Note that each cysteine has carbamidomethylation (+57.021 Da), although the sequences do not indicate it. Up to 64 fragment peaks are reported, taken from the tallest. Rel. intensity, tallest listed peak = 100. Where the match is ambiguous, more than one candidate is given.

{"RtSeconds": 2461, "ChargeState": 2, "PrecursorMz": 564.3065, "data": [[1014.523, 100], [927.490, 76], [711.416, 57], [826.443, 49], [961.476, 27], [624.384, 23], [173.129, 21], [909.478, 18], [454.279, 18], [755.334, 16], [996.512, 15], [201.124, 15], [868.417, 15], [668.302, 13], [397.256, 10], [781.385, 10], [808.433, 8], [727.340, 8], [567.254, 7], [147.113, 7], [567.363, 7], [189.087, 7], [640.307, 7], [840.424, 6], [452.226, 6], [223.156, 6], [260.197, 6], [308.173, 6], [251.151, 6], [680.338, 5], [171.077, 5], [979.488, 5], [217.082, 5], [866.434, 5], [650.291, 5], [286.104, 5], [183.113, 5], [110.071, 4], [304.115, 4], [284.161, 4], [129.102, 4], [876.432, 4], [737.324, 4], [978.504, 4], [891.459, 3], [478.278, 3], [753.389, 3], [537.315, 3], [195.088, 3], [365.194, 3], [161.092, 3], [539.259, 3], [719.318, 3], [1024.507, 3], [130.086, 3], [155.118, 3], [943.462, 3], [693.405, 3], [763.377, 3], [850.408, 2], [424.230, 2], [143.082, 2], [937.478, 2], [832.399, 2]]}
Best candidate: TSTSPSGHILK
Match probability: 0.90
Other contenders: -
Mods: none; Monoisotopic mass: 1126.5982 Da; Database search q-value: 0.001
Peak labels: imm. H (110.071), y1-H2O (129.102), y1-NH3 (130.086), y1 (147.113), a2 (161.092), b2-H2O (171.077), b2 (189.087), y2 (260.197), y5 (567.363), a8 (727.340), b8-H2O (737.324), b8 (755.334), a9 (840.424), b9-H2O (850.408), b9 (868.417)

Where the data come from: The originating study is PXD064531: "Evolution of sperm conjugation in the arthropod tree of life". The protease used was trypsin. Source instrument: Orbitrap Fusion Lumos.